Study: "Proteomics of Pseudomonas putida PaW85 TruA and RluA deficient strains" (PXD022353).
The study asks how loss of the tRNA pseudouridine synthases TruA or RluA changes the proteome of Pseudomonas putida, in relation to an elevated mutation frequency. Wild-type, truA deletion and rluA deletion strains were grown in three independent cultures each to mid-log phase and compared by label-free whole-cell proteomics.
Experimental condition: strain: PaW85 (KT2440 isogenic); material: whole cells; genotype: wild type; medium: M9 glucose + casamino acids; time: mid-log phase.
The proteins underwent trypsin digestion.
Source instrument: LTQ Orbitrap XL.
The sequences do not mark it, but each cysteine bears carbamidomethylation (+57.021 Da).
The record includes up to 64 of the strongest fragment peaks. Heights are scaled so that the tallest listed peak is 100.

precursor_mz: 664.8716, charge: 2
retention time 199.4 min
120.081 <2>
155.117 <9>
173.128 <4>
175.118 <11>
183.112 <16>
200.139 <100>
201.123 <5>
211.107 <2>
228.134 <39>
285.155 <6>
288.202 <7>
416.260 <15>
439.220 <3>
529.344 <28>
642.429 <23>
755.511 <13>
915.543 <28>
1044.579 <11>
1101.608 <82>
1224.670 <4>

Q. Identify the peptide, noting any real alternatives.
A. NLGECLLLQLR
Estimated confidence: 99%

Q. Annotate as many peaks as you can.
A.
* 200.139 = a2
* 1101.608 = y9
* 228.134 = b2
* 529.344 = y4
* 915.543 = y7
* 642.429 = y5
* 416.260 = y3
* 755.511 = y6
* 175.118 = y1
* 1044.579 = y8
* 288.202 = y2
* 285.155 = b3
* 211.107 = b2-NH3

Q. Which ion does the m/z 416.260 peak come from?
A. m/z 416.260 is identified as y3, representing the last 3 residues (QLR), charge 1+.

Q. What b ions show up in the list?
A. b2 and b3.

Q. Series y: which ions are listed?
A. y1, y2, y3, y4, y5, y6, y7, y8 and y9.

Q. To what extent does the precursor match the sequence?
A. Using the theoretical m/z of 664.8714, one obtains an error of +0.3 ppm.